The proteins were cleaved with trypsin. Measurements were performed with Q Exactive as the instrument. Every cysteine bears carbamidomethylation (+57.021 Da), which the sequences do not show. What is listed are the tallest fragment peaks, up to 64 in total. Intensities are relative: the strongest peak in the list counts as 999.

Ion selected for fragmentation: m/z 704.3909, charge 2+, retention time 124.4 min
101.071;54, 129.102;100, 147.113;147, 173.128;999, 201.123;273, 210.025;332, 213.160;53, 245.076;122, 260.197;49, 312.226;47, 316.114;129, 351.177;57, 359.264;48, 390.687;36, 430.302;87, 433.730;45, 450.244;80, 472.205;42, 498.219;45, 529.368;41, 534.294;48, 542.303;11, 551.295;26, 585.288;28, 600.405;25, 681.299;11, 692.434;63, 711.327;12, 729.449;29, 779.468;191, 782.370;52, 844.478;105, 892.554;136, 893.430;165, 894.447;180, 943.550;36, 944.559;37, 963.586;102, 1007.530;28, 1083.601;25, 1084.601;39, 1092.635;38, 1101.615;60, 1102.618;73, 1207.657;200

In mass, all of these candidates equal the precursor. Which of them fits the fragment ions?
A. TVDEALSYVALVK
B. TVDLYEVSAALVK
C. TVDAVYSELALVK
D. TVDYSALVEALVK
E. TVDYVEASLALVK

Answer: A, TVDEALSYVALVK. Matching the b and y ions to the spectrum gives 11 for A, 6 for B, 6 for C, 6 for D and 6 for E.

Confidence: 0.98
What each peak is: y1-H2O at 129.10 | y1 at 147.11 | a2 at 173.13 | b2 at 201.12 | int. LV at 213.16 | int. DE at 245.08 | int. DEA at 316.11 | y3 at 359.26 | y4 at 430.30 | b5-H2O at 498.22 | y5 at 529.37 | y6 at 692.43 | y7 at 779.47 | y8 at 892.55 | y9 at 963.59 | y10 at 1092.64 | y11 at 1207.66